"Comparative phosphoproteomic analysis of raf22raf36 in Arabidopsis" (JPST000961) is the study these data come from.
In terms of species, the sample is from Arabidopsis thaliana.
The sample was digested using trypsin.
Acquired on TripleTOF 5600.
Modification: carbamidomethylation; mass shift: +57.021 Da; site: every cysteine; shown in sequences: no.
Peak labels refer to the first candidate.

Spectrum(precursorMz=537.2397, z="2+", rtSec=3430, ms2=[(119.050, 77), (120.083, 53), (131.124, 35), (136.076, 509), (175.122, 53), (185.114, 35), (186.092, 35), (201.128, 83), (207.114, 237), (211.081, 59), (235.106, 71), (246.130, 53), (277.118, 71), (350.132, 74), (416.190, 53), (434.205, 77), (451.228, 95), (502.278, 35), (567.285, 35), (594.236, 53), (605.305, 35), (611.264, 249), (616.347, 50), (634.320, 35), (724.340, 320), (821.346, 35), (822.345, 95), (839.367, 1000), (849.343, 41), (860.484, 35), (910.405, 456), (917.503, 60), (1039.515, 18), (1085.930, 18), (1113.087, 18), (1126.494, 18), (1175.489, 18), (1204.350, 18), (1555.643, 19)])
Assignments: 451.228: y3; 611.264: y4; 724.340: y5; 839.367: y6; 910.405: y7; 235.106: b2; 350.132: b3; 434.205: y3-NH3; 594.236: y4-NH3; 822.345: y6-NH3; 207.114: a2; 277.118: internal FE; 136.076: Y immonium
Suggested sequence: YADLCFER
Reliability: firm, 99%
Bond coverage: 5 of 7 | Observed mass: 1072.465 Da